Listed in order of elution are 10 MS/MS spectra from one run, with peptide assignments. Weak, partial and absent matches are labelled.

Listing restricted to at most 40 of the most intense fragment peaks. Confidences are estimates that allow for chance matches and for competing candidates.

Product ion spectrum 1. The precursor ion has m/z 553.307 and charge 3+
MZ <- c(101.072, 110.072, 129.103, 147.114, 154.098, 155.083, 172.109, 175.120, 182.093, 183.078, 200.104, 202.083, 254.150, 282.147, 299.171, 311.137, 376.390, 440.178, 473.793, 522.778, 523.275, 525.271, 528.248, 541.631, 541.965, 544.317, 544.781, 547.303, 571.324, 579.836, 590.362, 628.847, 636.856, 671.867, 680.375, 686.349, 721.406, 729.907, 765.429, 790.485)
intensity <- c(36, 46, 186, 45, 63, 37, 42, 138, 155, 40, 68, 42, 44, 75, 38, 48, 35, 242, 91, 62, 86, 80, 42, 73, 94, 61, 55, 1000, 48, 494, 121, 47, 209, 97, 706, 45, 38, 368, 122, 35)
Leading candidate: QAVSNPDRTVSSIKR, 99%
Elemental formula: C68H120N24O24
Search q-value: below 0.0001
Species: Acididesulfobacillus acetoxydans
Identified fragments: 175.12: y1 +R | 590.36: y5 | 790.49: y7 +TV | 473.79: y8++ +R | 579.84: y10++ +PD | 636.86: y11++ +N | 680.38: y12++ +S | 729.91: y13++ +V | 765.43: y14++ +A | 200.10: b2 +QA | 299.17: b3 +V | 571.32: y10-NH3++ | 671.87: y12-NH3++ | 721.41: y13-NH3++ | 182.09: b2-H2O | 183.08: b2-NH3 | 282.15: b3-NH3 | 101.07: a1 | 172.11: a2 | 547.30: parent-H2O+++ | 202.08: int. SN

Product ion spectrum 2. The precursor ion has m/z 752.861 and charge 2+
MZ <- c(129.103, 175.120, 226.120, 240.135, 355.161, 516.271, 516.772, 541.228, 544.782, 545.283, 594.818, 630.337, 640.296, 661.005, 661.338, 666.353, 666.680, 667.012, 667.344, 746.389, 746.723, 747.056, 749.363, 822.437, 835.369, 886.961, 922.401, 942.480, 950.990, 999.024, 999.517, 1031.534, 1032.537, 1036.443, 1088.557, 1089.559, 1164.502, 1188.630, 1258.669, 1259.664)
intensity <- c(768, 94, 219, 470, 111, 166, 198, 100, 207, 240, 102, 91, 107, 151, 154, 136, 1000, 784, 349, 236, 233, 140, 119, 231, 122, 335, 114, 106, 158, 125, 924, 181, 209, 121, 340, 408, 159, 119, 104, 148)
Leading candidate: GLGLGANSGGSGSGGNSR, 90%
Elemental formula: C57H97N23O25
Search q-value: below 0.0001
Species: Acididesulfobacillus acetoxydans
Identified fragments: 175.12: y1 +R | 835.37: y10 | 922.40: y11 +S | 1036.44: y12 +N | 1164.50: y14 +GA
Probable second peptide in the scan: EKPQEGEVVAVGPGKMEKGER/3 at m/z 752.06, with 749.36: y6 | 1031.53: y9 | 1088.56: y10 | 1258.67: y12

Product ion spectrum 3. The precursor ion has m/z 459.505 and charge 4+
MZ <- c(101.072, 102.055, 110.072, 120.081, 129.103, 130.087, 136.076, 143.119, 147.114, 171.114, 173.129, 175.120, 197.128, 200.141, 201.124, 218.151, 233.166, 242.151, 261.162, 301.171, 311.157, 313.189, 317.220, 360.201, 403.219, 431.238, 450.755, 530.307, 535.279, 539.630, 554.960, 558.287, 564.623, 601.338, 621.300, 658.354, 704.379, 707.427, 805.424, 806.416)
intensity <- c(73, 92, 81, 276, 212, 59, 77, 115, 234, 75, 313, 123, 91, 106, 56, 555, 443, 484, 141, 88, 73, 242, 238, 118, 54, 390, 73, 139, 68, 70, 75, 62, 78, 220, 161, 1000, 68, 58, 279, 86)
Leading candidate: SLQVHGQKVEQAVAGQR, 90%
Elemental formula: C77H131N27O25
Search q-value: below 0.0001
Species: Acididesulfobacillus acetoxydans
Identified fragments: 175.12: y1 +R | 360.20: y3 +GQ | 431.24: y4 +A | 530.31: y5 +V | 704.38: y13++ | 201.12: b2 +SL | 173.13: a2 | 242.15: int. AVA | 101.07: imm(Q) | 102.06: imm(E) | 110.07: imm(H)

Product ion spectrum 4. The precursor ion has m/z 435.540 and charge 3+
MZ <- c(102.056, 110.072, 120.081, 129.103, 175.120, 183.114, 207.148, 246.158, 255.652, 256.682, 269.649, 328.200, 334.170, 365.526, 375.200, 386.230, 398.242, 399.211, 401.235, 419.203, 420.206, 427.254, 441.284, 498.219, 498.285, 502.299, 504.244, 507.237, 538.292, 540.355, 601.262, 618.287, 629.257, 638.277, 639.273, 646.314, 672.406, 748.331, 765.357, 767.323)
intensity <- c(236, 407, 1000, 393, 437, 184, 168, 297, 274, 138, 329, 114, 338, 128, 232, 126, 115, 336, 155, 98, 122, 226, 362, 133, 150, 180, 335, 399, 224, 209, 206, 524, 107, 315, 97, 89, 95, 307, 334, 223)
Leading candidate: RFPHEMSGGMR, 99%
Elemental formula: C54H85N19O15S2
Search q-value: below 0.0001
Species: Acididesulfobacillus acetoxydans
Identified fragments: 175.12: y1 +R | 420.21: y4 +GGM | 507.24: y5 +S | 638.28: y6 +M | 767.32: y7 +E | 401.24: b3 +RFP | 538.29: b4 +H | 269.65: b4++ | 334.17: b5++ +E | 102.06: imm(E) | 110.07: imm(H) | 120.08: imm(F)
Probable second peptide in the scan: AKQIVFNEEAR/3 at m/z 435.57, with 246.16: y2 | 328.20: b3 | 375.20: y3 | 441.28: b4 | 504.24: y4 | 540.36: b5 | 618.29: y5 | 765.36: y6

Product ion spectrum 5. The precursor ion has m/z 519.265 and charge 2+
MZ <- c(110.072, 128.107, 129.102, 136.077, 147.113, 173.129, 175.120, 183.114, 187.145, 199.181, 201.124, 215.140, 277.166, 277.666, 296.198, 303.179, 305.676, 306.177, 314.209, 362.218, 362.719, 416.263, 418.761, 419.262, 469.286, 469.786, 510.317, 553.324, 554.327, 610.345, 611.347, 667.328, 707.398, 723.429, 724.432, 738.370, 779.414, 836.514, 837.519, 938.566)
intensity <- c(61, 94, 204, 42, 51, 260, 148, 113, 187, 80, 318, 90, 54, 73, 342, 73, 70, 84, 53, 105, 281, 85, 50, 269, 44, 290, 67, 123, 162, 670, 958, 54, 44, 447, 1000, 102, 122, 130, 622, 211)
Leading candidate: EAVAEDYIK, 90%
Elemental formula: C46H72N10O17
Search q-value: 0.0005
Species: Acididesulfobacillus acetoxydans
Identified fragments: 147.11: y1 +K | 667.33: y5 | 738.37: y6 +A | 129.10: y1-H2O | 136.08: imm(Y)
Probable second peptide in the scan: VTILGHLQR/2 at m/z 518.82, with 175.12: y1 | 201.12: b2 | 303.18: y2 | 314.21: b3 | 416.26: y3 | 553.32: y4 | 610.35: y5 | 723.43: y6 | 836.51: y7

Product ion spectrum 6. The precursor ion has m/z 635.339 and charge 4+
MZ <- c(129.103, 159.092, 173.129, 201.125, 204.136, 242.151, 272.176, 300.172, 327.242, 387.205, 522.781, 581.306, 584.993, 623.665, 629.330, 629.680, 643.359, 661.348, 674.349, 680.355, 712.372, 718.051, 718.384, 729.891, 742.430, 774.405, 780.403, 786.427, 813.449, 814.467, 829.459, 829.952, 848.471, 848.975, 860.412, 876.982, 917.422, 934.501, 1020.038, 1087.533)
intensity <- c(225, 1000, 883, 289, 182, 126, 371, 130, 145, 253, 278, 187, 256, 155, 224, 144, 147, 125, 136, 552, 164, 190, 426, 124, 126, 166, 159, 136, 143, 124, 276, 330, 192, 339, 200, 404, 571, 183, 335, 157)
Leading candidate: SLWLGNDGPDVVDKTKGPKTPEGK, 90%
Elemental formula: C112H180N30O37
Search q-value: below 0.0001
Species: Acididesulfobacillus acetoxydans
Identified fragments: 204.14: y2 +GK | 813.45: y8 | 643.36: y12++ | 742.43: y14++ +VV | 848.47: y16++ +PD | 876.98: y17++ +G | 584.99: y17+++ | 934.50: y18++ +D | 661.35: y19+++ +N | 1020.04: y20++ +G | 680.36: y20+++ | 718.05: y21+++ +L | 201.13: b2 +SL | 387.21: b3 +W | 129.10: y1-H2O | 173.13: a2 | 272.18: int. LW-CO | 300.17: int. LW | 159.09: imm(W) | 718.38: y21+++ isotope | 848.98: y16++ isotope

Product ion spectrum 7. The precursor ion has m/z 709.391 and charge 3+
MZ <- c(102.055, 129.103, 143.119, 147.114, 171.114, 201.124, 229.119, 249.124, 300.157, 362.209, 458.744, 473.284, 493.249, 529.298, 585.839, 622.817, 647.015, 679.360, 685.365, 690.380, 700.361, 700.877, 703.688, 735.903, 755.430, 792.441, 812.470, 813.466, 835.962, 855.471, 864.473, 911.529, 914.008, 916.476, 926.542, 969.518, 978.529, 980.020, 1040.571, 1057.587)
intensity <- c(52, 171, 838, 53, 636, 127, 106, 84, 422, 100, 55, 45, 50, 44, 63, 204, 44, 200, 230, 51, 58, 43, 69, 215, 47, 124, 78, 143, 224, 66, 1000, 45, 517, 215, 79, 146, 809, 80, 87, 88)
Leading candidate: AVEVGSLLLGRDPETGEQKK, 99%
Elemental formula: C91H156N26O32
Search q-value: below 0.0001
Species: Acididesulfobacillus acetoxydans
Identified fragments: 147.11: y1 +K | 690.38: y6 | 916.48: y8 +PE | 458.74: y8++ | 622.82: y11++ +GRD | 679.36: y12++ +L | 735.90: y13++ +L | 792.44: y14++ +L | 835.96: y15++ +S | 864.47: y16++ +G | 914.01: y17++ +V | 978.53: y18++ +E | 171.11: b2 +AV | 300.16: b3 +E | 129.10: y1-H2O | 855.47: y16-H2O++ | 969.52: y18-H2O++ | 143.12: a2 | 201.12: int. SL | 229.12: int. VE | 102.06: imm(E)
Probable second peptide in the scan: TFIMLKPDAVQR/2 at m/z 709.90, with 249.12: b2 | 362.21: b3 | 473.28: y4 | 493.25: b4 | 685.37: y6 | 813.47: y7 | 926.54: y8 | 1057.59: y9

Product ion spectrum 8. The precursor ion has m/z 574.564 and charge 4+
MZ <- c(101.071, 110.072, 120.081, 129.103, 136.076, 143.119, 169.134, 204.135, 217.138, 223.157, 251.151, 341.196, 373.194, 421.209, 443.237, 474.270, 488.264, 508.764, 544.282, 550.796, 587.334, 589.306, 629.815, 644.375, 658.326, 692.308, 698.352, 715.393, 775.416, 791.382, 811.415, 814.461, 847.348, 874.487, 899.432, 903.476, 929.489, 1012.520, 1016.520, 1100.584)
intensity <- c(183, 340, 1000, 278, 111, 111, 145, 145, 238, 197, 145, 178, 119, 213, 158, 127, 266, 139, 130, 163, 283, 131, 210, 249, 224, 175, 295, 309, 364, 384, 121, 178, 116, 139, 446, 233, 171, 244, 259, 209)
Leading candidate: HPYTQALLSAIPEPQVSGMKK, 60%
Identified fragments: 874.49: y8 | 1100.58: y10 +PE | 550.80: y10++ | 811.42: b7 | 129.10: y1-H2O | 101.07: imm(Q) | 110.07: imm(H) | 136.08: imm(Y)
Probable second peptide in the scan: LMQMAVELGR/2 at m/z 574.31, with 474.27: y4 | 644.38: y6 | 775.42: y7 | 903.48: y8

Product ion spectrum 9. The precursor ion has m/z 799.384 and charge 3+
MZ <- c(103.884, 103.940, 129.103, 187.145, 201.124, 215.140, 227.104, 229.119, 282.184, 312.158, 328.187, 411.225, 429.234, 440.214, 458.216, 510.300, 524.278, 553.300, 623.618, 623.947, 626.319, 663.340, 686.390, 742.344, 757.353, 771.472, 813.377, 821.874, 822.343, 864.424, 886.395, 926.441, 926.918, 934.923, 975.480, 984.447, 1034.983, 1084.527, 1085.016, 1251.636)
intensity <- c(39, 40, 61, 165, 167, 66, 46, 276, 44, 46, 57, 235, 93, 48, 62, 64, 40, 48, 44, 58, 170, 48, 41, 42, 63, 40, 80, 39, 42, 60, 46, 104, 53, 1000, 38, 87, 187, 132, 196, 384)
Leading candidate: VEVTVPEEYMGDVIGDMNSRR, 90%
Elemental formula: C100H162N28O36S2
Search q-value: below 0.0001
Species: Acididesulfobacillus acetoxydans
Identified fragments: 663.34: y5 | 524.28: y9++ | 757.35: y13++ | 821.87: y14++ +E | 886.40: y15++ +E | 934.92: y16++ +P | 984.45: y17++ +V | 1034.98: y18++ +T | 229.12: b2 +VE | 328.19: b3 +V | 429.23: b4 +T | 411.23: b4-H2O | 510.30: b5-H2O | 201.12: a2 | 227.10: int. PE

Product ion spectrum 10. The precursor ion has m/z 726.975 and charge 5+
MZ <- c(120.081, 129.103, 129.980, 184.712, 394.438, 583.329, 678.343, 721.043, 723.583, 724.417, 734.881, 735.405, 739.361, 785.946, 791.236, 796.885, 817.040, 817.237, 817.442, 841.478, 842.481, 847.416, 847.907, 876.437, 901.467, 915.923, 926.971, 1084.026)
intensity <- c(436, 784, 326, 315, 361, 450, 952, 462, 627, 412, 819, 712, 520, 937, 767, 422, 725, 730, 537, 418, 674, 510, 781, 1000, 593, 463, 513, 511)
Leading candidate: KVITDHSTIGIVVTTDGSITDIPREAYLDSEER, 60%
Identified fragments: 739.36: y12++ | 796.89: y13++ +D | 847.42: y14++ +T | 1084.03: y19++ | 583.33: b11++ | 724.42: b14-NH3++ | 723.58: parent-NH3^5

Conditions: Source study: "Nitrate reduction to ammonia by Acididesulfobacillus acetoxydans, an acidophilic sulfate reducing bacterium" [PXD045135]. organism=Acididesulfobacillus acetoxydans. Recorded for this sample: strain: DSM 29876; material: cells; medium: anoxic basal medium with glycerol and yeast extract; time: mid-exponential phase; treatment: nitrate as electron acceptor (20 mM nitrate). Cleavage enzyme: trypsin. The peptide ions were fragmented by HCD; the mass spectrometer was Orbitrap Exploris 480.